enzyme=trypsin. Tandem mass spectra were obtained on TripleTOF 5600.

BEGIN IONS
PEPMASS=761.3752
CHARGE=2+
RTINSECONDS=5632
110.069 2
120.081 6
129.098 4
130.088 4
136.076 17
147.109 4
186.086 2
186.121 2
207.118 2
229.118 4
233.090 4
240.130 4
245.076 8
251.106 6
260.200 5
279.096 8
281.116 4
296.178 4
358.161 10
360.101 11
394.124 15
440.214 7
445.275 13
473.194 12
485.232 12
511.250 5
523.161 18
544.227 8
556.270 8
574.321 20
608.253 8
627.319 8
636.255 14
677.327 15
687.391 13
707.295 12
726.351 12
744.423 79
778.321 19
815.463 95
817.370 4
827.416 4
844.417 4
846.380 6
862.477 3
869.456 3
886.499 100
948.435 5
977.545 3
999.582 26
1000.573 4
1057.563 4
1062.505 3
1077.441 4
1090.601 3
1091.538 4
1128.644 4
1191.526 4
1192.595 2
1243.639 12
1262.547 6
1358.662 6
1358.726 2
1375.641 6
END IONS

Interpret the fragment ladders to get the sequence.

Precursor at m/z 761.3752 and 2+, hence neutral mass 1520.736 Da.

y series, read from the C-terminus, starting from water plus a proton (19.018):
y2 260.200: +241.182 = a gap that could be K + L/I
y4 445.275: +185.075 = a gap that could be A + N, or G + Q
y5 574.321: +129.046 = E
y6 687.391: +113.070 = L/I
y7 744.423: +57.032 = G
y8 815.463: +71.040 = A
y9 886.499: +71.036 = A
y10 999.582: +113.083 = L/I
y11 1128.644: +129.062 = E
From the final y ion to the whole peptide (MH+): 393.10 = a gap of unknown composition

b series | from N-terminus | start H+ (1.007):
b2 279.096: +278.089 = a gap that could be D + Y, or M + M(+15.99)
b3 394.124: +115.028 = D
b4 523.161: +129.037 = E
b5 636.255: +113.094 = L/I
b6 707.295: +71.040 = A
b7 778.321: +71.026 = A
b9 948.435: +170.114 = a gap that could be A + V, or G + L/I
b11 1191.526: +243.091 = a gap that could be D + Q, or E + N, or G + W
b12 1262.547: +71.021 = A
b13 1375.641: +113.094 = L/I
(MH+ - H2O) less the final b ion: 128.09 = K

From b 1191.526, y 445.275 and the neutral mass: 114.05 = N

These steps get as far as <gap 278.089>DELAAGLENALK, leaving the gaps open. Leu and Ile weigh the same, so both are written L.

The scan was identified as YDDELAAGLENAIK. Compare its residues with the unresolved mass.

YD weighs 278.090, for the gap of 278.089.
Calculated mass 1520.736 Da; observed 1520.736 Da.

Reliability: 0.99
Fragment ions: 260.20: y2, 445.28: y4, 574.32: y5, 687.39: y6, 744.42: y7, 815.46: y8, 886.50: y9, 999.58: y10, 1128.64: y11, 1243.64: y12, 1358.66: y13, 279.10: b2, 394.12: b3, 523.16: b4, 636.26: b5, 707.30: b6, 778.32: b7, 948.44: b9, 1191.53: b11, 1262.55: b12, 1375.64: b13, 130.09: y1-17, 869.46: y9-17, 251.11: a2, 608.25: a5, 186.09: internal NA, 245.08: internal DE, 358.16: internal DEL, 360.10: internal DDE, 136.08: immonium Y